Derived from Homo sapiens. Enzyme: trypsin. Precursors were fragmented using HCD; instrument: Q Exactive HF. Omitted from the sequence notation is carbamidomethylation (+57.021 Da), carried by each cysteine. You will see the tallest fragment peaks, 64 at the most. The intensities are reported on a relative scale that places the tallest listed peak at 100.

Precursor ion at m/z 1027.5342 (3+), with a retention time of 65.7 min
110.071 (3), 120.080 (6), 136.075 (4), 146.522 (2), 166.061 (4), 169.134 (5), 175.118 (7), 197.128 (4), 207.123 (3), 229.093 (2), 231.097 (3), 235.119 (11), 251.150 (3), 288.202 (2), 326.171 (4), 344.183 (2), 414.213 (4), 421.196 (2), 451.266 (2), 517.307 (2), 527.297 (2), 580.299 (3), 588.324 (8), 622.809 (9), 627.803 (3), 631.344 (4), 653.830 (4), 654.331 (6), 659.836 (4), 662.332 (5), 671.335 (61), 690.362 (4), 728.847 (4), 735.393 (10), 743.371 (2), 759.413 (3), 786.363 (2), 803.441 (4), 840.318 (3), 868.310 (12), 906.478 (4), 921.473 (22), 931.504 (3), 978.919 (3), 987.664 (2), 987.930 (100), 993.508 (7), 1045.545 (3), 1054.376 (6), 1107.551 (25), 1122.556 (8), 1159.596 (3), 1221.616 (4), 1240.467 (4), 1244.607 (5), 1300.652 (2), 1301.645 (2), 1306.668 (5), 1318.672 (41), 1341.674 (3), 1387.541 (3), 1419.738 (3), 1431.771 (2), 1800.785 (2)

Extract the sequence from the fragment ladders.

Precursor: m/z 1027.5342; charge: 3+; neutral mass: 3079.581 Da.

Stepping through the y ions from the C-terminus, beginning from water plus a proton (19.018):
y1 175.118: +156.100 = R
y2 288.202: +113.084 = L/I
y 517.307: +229.105 = a gap that could be Q + T
y 631.344: +114.037 = N
y 759.413: +128.069 = Q
y 906.478: +147.065 = F
y 993.508: +87.030 = S
y 1122.556: +129.048 = E
y 1221.616: +99.060 = V
y 1318.672: +97.056 = P
y 1431.771: +113.099 = L/I
Remainder from the last y ion to MH+: 1648.82 = an unresolved gap

With a proton (1.007) as the starting point, the b ladder from the N-terminus reads:
b2 251.150: +250.143 = a gap that could be H + L/I
b3 414.213: +163.063 = Y
b4 527.297: +113.084 = L/I
b5 690.362: +163.065 = Y
b6 803.441: +113.079 = L/I
b7 931.504: +128.063 = Q
b8 1045.545: +114.041 = N
b9 1159.596: +114.051 = N
b10 1306.668: +147.072 = F
b11 1419.738: +113.070 = L/I

Between the cleavages of b 1419.738 and y 1431.771, by the precursor mass: 230.09 = a gap that could be E + T

Result: <gap 250.143>YLYLQNNFL<gap 230.09>LPVESFQN<gap 229.105>LR, incomplete where a mass is shown. Any L could be I.

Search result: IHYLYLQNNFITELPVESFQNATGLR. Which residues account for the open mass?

IH accounts for the 250.143 gap (calc. 250.143).
TE accounts for the 230.09 gap (calc. 230.090).
ATG accounts for the 229.105 gap (calc. 229.106).
Calculated mass 3079.577 Da; observed 3079.581 Da.

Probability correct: 0.99
Annotation: 110.071: imm. H | 120.080: imm. F | 136.075: imm. Y | 175.118: y1 | 251.150: b2 | 288.202: y2 | 326.171: internal-PVE | 344.183: internal-ITE | 414.213: b3 | 517.307: y5 | 527.297: b4 | 580.299: b9^2 | 631.344: y6 | 653.830: b10^2 | 654.331: b10^2 M+1 | 659.836: y12^2 | 690.362: b5 | 759.413: y7 | 803.441: b6 | 906.478: y8 | 921.473: b15-H2O^2 | 931.504: b7 | 993.508: y9 | 1045.545: b8 | 1122.556: y10 | 1159.596: b9 | 1221.616: y11 | 1300.652: y12-H2O | 1301.645: y12-NH3 | 1306.668: b10 | 1318.672: y12 | 1419.738: b11 | 1431.771: y13